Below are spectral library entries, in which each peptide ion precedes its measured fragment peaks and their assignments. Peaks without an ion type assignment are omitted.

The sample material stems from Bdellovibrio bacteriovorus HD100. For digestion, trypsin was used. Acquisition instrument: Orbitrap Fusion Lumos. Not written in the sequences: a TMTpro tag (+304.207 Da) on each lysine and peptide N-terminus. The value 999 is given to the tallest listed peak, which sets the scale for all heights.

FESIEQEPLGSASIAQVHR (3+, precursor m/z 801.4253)
175.12 140 y1
183.15 194 internal PL-CO
211.14 115 internal PL
230.11 43 internal EQ-CO
240.10 248 internal EQ-H2O
258.11 228 internal EQ
268.17 105 internal PLG
312.18 138 y2
355.20 53 internal PLGS
411.25 117 y3
452.28 193 b1
513.27 75 y10++
539.30 122 y4
569.82 51 y11++
581.32 310 b2
593.31 55 y5-NH3
609.34 51 y12-H2O++
610.34 384 y5
618.34 179 y12++
650.35 293 b3-H2O
668.36 999 b3
723.42 174 y6
753.45 220 a4
763.43 181 b4-H2O
781.44 805 b4
793.43 51 y7-NH3
810.46 463 y7
881.49 307 y8
910.48 808 b5
968.53 321 y9
1007.54 69 y10-H2O
1008.53 64 y10-NH3
1010.55 61 a6
1025.55 889 y10
1038.54 430 b6
1138.63 295 y11
1150.56 72 b7-NH3
1167.58 584 b7
1217.68 45 y12-H2O
1218.67 103 y12-NH3
1235.68 954 y12
1364.73 78 y13
1365.73 86 y13 13C
Certainty: 99%

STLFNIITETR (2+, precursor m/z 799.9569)
231.10 45 internal TE
259.14 162 y2-NH3
262.12 96 internal FN
276.17 999 y2
305.21 111 tag ion
364.25 68 a1
375.20 73 internal LFN
392.25 309 b1
405.21 91 y3
465.30 41 a2
475.28 47 b2-H2O
489.23 110 y4-NH3
493.29 210 b2
506.26 192 y4
578.39 82 a3
588.37 52 b3-H2O
606.38 484 b3
619.34 165 y5
725.45 66 a4
732.43 148 y6
753.45 436 b4
790.95 296 parent-H2O++
829.44 66 y7-NH3
846.47 187 y7
867.49 902 b5
952.58 114 a6
980.57 665 b6
993.53 288 y8
1093.66 250 b7
1106.62 187 y9
1176.69 58 b8-H2O
1194.70 67 b8
1207.66 341 y10
1305.74 75 b9-H2O
1323.75 114 b9
Certainty: 99%

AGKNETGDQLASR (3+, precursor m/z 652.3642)
245.12 105 y2-NH3
305.21 146 tag ion
376.25 176 b1
433.29 83 b3++
554.83 120 b5++
557.30 127 y5-NH3
574.33 999 y5
691.38 354 b8++
755.41 265 b9++
761.91 88 y11++
790.42 153 y12++
847.43 241 y8
976.47 155 y9
1090.51 144 y10
Certainty: 99%